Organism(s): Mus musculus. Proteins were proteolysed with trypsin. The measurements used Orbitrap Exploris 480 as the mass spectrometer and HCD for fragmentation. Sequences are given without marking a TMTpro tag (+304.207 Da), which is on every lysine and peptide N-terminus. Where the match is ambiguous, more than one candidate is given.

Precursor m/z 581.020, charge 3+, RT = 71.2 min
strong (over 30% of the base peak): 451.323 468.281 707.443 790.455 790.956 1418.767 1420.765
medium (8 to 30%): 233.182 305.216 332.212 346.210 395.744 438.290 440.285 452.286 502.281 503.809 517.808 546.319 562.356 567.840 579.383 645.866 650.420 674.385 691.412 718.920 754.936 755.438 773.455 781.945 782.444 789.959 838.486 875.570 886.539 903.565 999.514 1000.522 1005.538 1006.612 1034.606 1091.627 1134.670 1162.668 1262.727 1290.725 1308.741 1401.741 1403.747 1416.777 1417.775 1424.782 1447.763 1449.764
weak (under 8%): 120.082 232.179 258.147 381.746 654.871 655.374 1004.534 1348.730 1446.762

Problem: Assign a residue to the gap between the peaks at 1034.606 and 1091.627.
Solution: The match is glycine (G): gap 57.021, residue mass 57.021.

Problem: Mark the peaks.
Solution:
m/z 305.22: intact tag
m/z 346.21: b3(2+)
m/z 395.74: b4(2+)
m/z 451.32: y1
m/z 452.29: b5(2+)
m/z 517.81: b6(2+)
m/z 546.32: b7(2+)
m/z 562.36: y2-NH3
m/z 579.38: y2
m/z 645.87: b9(2+)
m/z 650.42: y3
m/z 674.39: b3-NH3
m/z 691.41: b3
m/z 707.44: y4
m/z 773.46: b4-NH3
m/z 838.49: y5
m/z 875.57: a5
m/z 886.54: b5-NH3
m/z 903.57: b5
m/z 1006.61: a6
m/z 1034.61: b6
m/z 1091.63: b7
m/z 1134.67: a8
m/z 1162.67: b8
m/z 1262.73: y9-H2O
m/z 1290.73: b9

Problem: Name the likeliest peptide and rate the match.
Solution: RTEVLMGAQK (very high)